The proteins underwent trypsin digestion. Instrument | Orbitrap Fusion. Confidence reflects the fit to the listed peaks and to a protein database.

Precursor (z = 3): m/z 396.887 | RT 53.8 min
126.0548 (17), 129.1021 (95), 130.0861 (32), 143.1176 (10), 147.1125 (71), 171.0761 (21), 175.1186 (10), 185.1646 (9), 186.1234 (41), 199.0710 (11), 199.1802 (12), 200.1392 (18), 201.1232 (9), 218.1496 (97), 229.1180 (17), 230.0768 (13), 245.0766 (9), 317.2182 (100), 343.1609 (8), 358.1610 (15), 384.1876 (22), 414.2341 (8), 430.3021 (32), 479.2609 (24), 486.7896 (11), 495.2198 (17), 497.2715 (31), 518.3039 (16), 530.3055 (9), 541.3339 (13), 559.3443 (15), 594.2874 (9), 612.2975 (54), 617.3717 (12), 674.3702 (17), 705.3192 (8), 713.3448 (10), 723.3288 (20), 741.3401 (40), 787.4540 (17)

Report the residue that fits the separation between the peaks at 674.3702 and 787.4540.
The observed gap, 113.0838, agrees with the residue mass of leucine or isoleucine (L/I), 113.0841.

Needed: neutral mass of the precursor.
Neutral mass = 3 × (m/z − 1.00728) = 1187.639 Da.

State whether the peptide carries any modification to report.
The answer is no.

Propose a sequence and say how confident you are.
{"ESGKLDEIVAK": "99%"}

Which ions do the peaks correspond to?
129.1021 y(1)-H2O | 130.0861 y(1)-NH3 | 147.1125 y(1) | 186.1234 GK internal | 199.0710 b(2)-H2O | 200.1392 y(2)-H2O | 201.1232 y(2)-NH3 | 218.1496 y(2) | 229.1180 LD internal | 245.0766 DE internal | 317.2182 y(3) | 358.1610 LDE internal | 384.1876 b(4)-H2O | 414.2341 GKLD internal | 430.3021 y(4) | 486.7896 y(9)++ | 497.2715 b(5)-H2O | 530.3055 y(10)++ | 541.3339 y(5)-H2O | 559.3443 y(5) | 612.2975 b(6)-H2O | 674.3702 y(6) | 741.3401 b(7)-H2O | 787.4540 y(7)

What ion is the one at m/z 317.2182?
You are looking at y(3) at m/z 317.2182, which corresponds to the last 3 residues (VAK), charge 1+.